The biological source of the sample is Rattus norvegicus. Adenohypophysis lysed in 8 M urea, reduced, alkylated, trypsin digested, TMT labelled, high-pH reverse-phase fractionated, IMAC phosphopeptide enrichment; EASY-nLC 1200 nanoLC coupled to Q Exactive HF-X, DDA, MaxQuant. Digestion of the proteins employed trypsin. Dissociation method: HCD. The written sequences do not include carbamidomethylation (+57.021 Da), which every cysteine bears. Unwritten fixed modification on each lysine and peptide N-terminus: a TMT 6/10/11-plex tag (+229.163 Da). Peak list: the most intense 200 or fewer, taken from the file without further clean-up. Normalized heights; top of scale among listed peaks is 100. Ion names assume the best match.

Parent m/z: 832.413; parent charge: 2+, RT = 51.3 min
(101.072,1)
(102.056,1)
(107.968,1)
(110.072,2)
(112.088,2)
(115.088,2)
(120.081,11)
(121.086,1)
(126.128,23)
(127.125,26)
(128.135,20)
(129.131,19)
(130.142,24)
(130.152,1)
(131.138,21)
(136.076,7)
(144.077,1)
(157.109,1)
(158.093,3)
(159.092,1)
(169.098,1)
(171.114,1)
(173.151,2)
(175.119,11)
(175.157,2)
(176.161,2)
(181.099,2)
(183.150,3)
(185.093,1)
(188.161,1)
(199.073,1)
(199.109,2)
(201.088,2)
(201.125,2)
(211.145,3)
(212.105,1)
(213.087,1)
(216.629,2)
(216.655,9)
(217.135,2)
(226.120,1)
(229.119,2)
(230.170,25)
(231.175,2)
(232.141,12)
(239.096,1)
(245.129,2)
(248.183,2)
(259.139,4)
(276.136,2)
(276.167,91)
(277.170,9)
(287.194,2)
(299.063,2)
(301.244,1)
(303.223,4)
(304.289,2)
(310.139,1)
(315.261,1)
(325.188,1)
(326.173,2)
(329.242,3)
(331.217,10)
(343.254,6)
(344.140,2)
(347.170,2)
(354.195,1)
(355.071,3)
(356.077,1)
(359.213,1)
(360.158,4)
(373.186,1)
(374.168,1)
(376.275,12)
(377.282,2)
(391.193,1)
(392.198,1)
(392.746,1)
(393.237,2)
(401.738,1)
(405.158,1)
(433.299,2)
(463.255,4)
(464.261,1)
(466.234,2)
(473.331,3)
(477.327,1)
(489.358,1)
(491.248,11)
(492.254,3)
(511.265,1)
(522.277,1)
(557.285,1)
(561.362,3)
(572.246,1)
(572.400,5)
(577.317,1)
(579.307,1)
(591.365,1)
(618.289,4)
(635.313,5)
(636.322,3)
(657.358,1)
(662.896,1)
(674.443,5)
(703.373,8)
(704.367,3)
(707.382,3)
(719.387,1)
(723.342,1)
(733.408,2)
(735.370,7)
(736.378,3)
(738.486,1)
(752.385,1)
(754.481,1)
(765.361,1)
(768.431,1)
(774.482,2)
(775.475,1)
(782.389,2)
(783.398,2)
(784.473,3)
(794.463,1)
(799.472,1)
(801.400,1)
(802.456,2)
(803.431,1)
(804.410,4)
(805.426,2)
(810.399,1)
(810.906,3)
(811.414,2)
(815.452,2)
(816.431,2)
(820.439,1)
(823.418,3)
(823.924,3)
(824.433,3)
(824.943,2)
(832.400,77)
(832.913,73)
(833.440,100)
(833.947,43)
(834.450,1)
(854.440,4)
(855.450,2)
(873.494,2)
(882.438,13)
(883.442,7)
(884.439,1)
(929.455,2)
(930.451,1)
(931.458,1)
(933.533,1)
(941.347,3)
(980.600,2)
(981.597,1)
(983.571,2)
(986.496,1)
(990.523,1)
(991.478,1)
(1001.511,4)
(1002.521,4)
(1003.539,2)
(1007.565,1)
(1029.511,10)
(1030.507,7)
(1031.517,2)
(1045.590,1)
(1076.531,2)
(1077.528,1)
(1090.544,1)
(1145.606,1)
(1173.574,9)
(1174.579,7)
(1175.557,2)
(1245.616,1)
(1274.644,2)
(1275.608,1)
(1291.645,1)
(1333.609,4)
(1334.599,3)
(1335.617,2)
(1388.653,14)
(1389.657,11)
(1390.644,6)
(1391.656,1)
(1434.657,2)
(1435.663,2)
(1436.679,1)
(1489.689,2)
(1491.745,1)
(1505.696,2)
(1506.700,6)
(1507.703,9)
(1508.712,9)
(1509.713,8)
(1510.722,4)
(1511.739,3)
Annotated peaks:
175.12: y1 +R
276.17: y2 +T
391.19: y3 +D
635.31: y5 +PF
782.39: y6 +F
929.46: y7 +F
1076.53: y8 +F
1173.57: y9 +P
1333.61: y10 +C
331.22: b1 +T
491.25: b2 +C
735.37: b4 +PF
882.44: b5 +F
1029.51: b6 +F
1388.65: b9 +PFD
1489.69: b10 +T
157.11: y1-18
158.09: y1-17
259.14: y2-17
373.19: y3-18
374.17: y3-17
618.29: y5-17
765.36: y6-17
303.22: a1
463.26: a2
854.44: a5
1001.51: a6
217.14: int(PF-28)
245.13: int(PF)
360.16: int(PFD)
392.20: int(PFF)
405.16: int(CPF)
636.32: int(PFFFP)
112.09: imm(R-17)
120.08: imm(F)
230.17: tag ion
126.13: reporter ion
127.13: reporter ion
128.14: reporter ion
129.13: reporter ion
130.14: reporter ion
131.14: reporter ion
121.09: imm(F) iso1
231.18: tag ion iso1
277.17: y2 iso1
464.26: a2 iso1
492.25: b2 iso1
736.38: b4 iso1
783.40: y6 iso1
855.45: a5 iso1
883.44: b5 iso1
884.44: b5 iso2
930.45: y7 iso1
931.46: y7 iso2
1002.52: a6 iso1
1030.51: b6 iso1
1031.52: b6 iso2
1077.53: y8 iso1
1174.58: y9 iso1
1389.66: b9 iso1
Candidate: TCPFFFPFDTR
Probability: 99%
Elemental formula: C77[13C]4H111N16[15N]O19S
Share of listed intensity explained: 44%
Precursor neutral mass: 1662.811 Da
Order taken from the database: P7-F8